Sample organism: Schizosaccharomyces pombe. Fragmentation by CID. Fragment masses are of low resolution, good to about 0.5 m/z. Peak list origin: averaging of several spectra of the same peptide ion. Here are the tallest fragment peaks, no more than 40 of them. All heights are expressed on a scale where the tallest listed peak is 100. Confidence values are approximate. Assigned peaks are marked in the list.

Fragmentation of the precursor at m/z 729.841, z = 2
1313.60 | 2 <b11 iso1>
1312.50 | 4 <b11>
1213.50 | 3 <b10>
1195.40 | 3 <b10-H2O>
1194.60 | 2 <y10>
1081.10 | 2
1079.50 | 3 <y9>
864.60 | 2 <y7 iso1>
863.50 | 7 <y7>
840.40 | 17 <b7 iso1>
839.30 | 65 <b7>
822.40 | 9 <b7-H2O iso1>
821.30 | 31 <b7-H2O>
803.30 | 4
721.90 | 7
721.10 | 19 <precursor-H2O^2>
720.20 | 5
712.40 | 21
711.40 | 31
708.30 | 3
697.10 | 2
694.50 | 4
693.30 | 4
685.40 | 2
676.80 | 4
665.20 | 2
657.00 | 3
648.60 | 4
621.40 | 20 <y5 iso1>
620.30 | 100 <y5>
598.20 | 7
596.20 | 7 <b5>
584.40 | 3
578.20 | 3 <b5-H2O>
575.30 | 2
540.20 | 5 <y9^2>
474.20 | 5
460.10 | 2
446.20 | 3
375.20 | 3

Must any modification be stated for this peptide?
Negative.

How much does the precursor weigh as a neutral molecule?
Using (m/z − 1.00728) × 2, the mass is 1457.667 Da.

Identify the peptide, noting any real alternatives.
{"YTDTDKDPYNVK": "very high, 99%"}

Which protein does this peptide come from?
Probable acyl-CoA desaturase (SPCC1281.06c, O94523), residues 153 to 164.